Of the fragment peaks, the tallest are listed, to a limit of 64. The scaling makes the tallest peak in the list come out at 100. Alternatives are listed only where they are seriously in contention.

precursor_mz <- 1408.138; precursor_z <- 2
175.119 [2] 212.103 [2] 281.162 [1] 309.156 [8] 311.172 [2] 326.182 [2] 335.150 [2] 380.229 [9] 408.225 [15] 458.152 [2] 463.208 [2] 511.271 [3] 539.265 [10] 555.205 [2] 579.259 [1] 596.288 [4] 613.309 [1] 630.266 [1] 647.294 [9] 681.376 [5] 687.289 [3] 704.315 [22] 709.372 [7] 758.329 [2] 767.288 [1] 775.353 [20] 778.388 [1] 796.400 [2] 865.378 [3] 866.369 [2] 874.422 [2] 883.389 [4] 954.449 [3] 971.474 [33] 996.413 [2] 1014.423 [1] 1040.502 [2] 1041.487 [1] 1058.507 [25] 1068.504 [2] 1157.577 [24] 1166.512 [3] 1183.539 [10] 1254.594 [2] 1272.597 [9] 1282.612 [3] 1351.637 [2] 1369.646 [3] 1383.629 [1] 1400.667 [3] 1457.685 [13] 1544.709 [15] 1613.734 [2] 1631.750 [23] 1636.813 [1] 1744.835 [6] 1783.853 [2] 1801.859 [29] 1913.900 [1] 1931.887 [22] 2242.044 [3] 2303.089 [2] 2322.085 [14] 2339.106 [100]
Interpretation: SDDGTPPNVMGLSSGQDVSPVAGPSGAC(cam)R
Est. probability: 0.99
Molecular formula: C113H183N35O45S2
Calculated mass: 2814.2549 Da
Share of listed intensity explained: 64%
Cleavages seen: 18 of 28
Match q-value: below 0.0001
Neutral mass: 2814.261 Da
Stretches of unproven order: S1-V9, P24-S25, G26-A27
Peak identities: {"y(1)": 175.119, "int. PN": 212.103, "int. PPN": 309.156, "int. PNV": 311.172, "y(2)": 335.150, "int. PPNV": 408.225, "b(5)-H2O": 458.152, "y(4)": 463.208, "int. PPNVM": 539.265, "b(6)-H2O": 555.205, "int. PPNVMG": 596.288, "y(6)-NH3": 630.266, "y(6)": 647.294, "y(7)-NH3": 687.289, "y(7)": 704.315, "y(8)-NH3": 758.329, "b(8)-NH3": 767.288, "y(8)": 775.353, "b(9)-H2O": 865.378, "y(9)": 874.422, "b(9)": 883.389, "y(10)-NH3": 954.449, "y(10)": 971.474, "b(10)-H2O": 996.413, "b(10)": 1014.423, "y(11)-H2O": 1040.502, "y(11)-NH3": 1041.487, "y(11)": 1058.507, "y(12)": 1157.577, "b(12)-H2O": 1166.512, "y(13)-H2O": 1254.594, "y(13)": 1272.597, "y(14)-NH3": 1383.629, "y(14)": 1400.667, "y(15)": 1457.685, "y(16)": 1544.709, "y(17)-H2O": 1613.734, "y(17)": 1631.750, "y(18)": 1744.835, "y(19)-H2O": 1783.853, "y(19)": 1801.859, "y(24)-H2O": 2322.085}

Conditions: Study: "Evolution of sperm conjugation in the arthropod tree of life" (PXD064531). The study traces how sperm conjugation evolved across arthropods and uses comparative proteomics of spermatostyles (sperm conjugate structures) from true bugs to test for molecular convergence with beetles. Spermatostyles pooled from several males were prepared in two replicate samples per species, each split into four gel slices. Sample conditions: organism: Cuerna striata; material: spermatostyles (pooled from several males); extract: SDS-PAGE gel slice, in-gel tryptic digest; fraction: gel slice 2. Digested with trypsin. Analysis was carried out on Orbitrap Fusion Lumos.